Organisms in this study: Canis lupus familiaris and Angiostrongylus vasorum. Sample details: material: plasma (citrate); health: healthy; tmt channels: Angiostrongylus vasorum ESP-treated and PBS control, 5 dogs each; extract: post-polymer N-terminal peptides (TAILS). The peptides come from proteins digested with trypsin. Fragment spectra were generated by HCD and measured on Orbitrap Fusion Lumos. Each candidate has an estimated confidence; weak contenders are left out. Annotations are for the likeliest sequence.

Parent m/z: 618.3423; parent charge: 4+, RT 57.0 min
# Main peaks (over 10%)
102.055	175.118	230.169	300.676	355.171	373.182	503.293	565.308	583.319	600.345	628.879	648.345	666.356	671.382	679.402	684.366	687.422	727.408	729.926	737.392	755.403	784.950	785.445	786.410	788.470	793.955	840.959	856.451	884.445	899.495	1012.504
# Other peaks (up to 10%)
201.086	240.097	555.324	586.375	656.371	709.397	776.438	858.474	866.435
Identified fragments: 175.118 [y1], 503.293 [y4], 600.345 [y5], 300.676 [y5++], 671.382 [y6], 786.410 [y7], 899.495 [y8], 628.879 [y9++], 679.402 [y10++], 729.926 [y11++], 793.955 [y12++], 858.474 [y13++], 373.182 [b3], 583.319 [b5], 684.366 [b6], 755.403 [b7], 884.445 [b8], 1012.504 [b9], 784.950 [y12-H2O++], 785.445 [y12-NH3++], 355.171 [b3-H2O], 565.308 [b5-H2O], 666.356 [b6-H2O], 737.392 [b7-H2O], 866.435 [b8-H2O], 102.055 [a1], 555.324 [a5], 656.371 [a6], 727.408 [a7], 856.451 [a8], 201.086 [internal-AE], 586.375 [internal-K(tmt)LD], 687.422 [internal-TK(tmt)LD], 230.169 [whole tag]
Candidate sequences:
1. ESRPLTAEQTTK(tmt)LDAPTNLR	99%
Molecular formula: C102[13C]4H181N30[15N]O36; Explained intensity: 93%; Backbone bonds with an ion: 14 of 19